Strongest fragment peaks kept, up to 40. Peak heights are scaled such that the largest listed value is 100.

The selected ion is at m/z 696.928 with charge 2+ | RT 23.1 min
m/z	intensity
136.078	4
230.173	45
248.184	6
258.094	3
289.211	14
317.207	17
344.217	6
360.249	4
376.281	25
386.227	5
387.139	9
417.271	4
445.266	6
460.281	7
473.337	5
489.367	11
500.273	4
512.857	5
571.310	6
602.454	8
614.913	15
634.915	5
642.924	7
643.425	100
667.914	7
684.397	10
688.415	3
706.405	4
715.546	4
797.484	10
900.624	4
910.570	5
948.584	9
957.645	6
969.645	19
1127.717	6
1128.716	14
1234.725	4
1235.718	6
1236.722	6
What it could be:
* [TMT6plex]-NTPGGFTLK[TMT6plex]	99%
Chemical formula: C58[13C]8H107N13[15N]2O17
Matched intensity: 25%
Backbone bonds with an ion: 4 of 8
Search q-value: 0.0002
Precursor neutral mass: 1391.841 Da
Order not fixed by the main ion series: P3-T7
Matched peaks:
| m/z | ion |
|---|---|
| 230.173 | cleaved tag |
| 344.217 | b1 |
| 376.281 | y1 |
| 417.271 | a2 |
| 445.266 | b2 |
| 489.367 | y2 |
| 688.415 | precursor-NH3++ |
| 948.584 | y7 |

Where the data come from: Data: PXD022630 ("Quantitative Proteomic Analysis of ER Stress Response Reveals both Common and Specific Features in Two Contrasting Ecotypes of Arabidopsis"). Species of origin: Arabidopsis thaliana. Recorded for this sample: material: whole seedlings. Digestion was done with trypsin. The peptide ions were fragmented by HCD; the mass spectrometer was Q Exactive.